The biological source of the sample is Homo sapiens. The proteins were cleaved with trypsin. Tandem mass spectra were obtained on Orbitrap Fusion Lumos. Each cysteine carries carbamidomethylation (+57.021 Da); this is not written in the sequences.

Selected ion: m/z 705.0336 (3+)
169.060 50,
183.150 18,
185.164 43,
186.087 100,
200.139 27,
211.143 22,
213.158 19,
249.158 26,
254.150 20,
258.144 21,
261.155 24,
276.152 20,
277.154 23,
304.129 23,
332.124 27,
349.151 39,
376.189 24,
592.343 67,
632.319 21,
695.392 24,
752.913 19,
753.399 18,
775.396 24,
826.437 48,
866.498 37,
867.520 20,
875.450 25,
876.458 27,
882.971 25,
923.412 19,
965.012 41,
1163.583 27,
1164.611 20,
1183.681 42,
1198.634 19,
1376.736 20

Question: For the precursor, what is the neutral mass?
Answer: Taking the proton mass 1.00728 off the m/z and then multiplying by 3 gives 2112.079 Da.

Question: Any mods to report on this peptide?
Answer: Nope.

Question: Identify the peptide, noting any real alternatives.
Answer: GQYLFDLLCHHLNLLEK (very high)

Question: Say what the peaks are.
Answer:
169.06: b_2-NH3
186.09: b_2
249.16: internal-YL-CO
258.14: y_2-H2O
276.15: y_2
277.15: internal-YL
332.12: b_3-NH3
349.15: b_3
695.39: y_11++
752.91: y_12++
826.44: y_13++
866.50: y_7
882.97: y_14++
1163.58: y_9